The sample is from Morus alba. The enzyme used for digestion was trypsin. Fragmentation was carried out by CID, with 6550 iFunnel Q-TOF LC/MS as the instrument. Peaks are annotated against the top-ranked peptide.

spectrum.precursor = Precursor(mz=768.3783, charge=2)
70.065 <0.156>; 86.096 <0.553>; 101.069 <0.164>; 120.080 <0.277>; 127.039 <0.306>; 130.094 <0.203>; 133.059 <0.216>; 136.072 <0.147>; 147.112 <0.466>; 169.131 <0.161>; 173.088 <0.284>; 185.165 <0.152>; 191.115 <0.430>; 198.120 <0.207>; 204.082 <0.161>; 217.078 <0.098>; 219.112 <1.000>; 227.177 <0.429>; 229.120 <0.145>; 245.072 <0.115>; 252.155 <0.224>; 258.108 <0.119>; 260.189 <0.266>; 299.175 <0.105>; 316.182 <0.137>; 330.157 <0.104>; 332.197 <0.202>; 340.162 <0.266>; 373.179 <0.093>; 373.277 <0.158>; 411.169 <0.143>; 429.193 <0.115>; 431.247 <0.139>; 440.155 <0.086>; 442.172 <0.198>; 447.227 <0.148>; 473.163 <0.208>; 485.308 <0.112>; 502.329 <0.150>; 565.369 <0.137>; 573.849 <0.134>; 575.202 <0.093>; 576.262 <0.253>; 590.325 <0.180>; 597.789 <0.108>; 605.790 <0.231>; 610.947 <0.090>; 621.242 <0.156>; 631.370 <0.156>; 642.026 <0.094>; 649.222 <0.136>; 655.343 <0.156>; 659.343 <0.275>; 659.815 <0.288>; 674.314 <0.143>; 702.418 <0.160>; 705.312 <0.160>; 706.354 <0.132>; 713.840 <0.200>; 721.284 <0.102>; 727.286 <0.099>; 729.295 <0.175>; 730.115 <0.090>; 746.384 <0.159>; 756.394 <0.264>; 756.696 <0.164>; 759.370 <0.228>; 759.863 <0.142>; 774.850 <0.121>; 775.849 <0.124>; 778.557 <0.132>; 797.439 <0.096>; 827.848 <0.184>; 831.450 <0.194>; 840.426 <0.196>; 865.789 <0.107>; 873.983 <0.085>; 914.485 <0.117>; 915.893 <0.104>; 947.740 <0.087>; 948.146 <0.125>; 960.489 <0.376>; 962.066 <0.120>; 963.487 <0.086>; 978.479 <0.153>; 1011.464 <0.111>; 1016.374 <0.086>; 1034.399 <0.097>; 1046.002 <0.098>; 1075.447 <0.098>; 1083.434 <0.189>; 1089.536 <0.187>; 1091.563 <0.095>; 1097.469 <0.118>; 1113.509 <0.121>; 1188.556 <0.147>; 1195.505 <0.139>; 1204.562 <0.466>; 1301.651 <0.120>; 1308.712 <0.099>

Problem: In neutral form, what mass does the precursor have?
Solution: The calculation (m/z − 1.00728) × 2 returns 1534.742 Da.

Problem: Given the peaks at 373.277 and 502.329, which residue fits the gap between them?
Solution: The spacing comes out at 129.052. That corresponds to glutamate (E), residue mass 129.043.

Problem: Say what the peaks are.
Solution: y1 at 147.11 | y3 at 373.28 | y4 at 502.33 | y5 at 631.37 | y7 at 831.45 | y8 at 960.49 | y9 at 1089.54 | y10 at 1204.56 | b2 at 219.11 | b3 at 332.20 | b4 at 447.23 | b5 at 576.26 | b6 at 705.31 | a2 at 191.12 | p-H2O++ at 759.37 | p-NH3++ at 759.86 | immonium L/I at 86.10 | immonium F at 120.08

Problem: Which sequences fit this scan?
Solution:
1. AFIDEEEAEELLK, 0.99

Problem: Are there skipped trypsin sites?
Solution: No missed cleavages.

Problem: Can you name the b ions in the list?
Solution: b2, b3, b4, b5 and b6.

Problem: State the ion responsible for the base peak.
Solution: It is b2 at m/z 219.112: the first 2 residues (AF), charge 1+.